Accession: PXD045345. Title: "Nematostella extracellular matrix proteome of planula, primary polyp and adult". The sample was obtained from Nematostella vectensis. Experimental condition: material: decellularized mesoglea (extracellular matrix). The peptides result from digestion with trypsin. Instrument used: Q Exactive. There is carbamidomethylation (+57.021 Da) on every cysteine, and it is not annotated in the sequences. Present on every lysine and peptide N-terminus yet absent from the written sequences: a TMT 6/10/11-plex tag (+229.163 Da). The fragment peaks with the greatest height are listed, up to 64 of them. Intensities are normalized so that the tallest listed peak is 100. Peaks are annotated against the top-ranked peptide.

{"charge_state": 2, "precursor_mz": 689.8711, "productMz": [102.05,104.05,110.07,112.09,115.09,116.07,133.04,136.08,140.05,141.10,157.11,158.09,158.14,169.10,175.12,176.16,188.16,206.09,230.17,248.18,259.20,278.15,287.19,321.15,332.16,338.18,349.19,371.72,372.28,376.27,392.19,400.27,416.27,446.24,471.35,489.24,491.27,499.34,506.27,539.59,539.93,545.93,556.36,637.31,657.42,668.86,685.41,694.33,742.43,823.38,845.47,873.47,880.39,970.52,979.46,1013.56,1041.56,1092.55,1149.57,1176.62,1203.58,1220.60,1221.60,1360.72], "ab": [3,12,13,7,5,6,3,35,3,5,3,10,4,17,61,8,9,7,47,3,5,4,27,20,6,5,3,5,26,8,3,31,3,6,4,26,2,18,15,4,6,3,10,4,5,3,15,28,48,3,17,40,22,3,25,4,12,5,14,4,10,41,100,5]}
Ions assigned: 102.05 = Imm-E | 104.05 = Imm-M | 112.09 = Imm-R-NH3 | 136.08 = Imm-Y | 141.10 = internal-PA-CO | 157.11 = y1-H2O | 158.09 = y1-NH3 | 169.10 = internal-PA | 175.12 = y1 | 230.17 = tag ion | 259.20 = a1 | 287.19 = b1 | 321.15 = y2-NH3 | 332.16 = internal-PAY | 338.18 = y2 | 372.28 = a2 | 392.19 = y3-NH3 | 400.27 = b2 | 471.35 = a3 | 489.24 = y4-NH3 | 499.34 = b3 | 506.27 = y4 | 556.36 = b4 | 637.31 = y5 | 657.42 = a5 | 685.41 = b5 | 694.33 = y6 | 742.43 = b6 | 823.38 = y7 | 845.47 = a7 | 873.47 = b7 | 880.39 = y8 | 970.52 = b8 | 979.46 = y9 | 1013.56 = a9 | 1041.56 = b9 | 1092.55 = y10
Call: GIVGEGMPAYR 0.99
Modifications: only the fixed ones
Monoisotopic mass: 1377.7278 Da
Error: -0.1 ppm
Bonds covered: 10 of 10
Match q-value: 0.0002
Neutral mass: 1377.728 Da